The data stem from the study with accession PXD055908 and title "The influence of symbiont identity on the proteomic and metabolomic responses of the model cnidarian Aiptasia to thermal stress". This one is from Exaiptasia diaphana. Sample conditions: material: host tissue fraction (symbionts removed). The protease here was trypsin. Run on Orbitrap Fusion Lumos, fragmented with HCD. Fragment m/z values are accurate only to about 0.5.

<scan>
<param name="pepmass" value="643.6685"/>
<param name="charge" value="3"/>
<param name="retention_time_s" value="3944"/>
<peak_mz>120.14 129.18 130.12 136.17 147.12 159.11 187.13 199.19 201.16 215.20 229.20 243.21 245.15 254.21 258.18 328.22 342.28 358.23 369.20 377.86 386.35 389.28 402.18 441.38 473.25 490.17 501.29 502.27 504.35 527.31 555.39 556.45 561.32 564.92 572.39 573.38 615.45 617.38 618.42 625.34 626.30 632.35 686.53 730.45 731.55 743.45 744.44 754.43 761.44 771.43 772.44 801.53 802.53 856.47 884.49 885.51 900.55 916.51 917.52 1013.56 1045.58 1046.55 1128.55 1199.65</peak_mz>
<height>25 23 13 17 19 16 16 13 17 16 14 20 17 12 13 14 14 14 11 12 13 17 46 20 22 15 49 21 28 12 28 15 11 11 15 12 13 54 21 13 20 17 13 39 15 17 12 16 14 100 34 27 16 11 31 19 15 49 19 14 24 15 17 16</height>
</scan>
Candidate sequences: {"(cam)-NRLNSELEDAIIDLEK": 0.45, "something unlisted": 0.55}
Precursor neutral mass: 1927.984 Da
Identified fragments: 771.43 b6; 617.38 y5; 916.51 y8; 730.45 y6; 772.44 b6 isotope; 884.49 b7; 555.39 b4; 504.35 y4; 801.53 y7; 1045.58 y9; 129.18 y1-H2O; 618.42 y5 isotope; 441.38 b3; 917.52 y8 isotope; 885.51 b7 isotope; 147.12 y1; 1128.55 b9; 389.28 y3; 743.45 a6; 1199.65 b10; 802.53 y7 isotope; 731.55 y6 isotope; 1046.55 y9 isotope; 1013.56 b8; 328.22 b2; 386.35 b6 2+; 625.34 b5-NH3; 258.18 y2-H2O; 527.31 a4; 856.47 a7; 564.92 b9 2+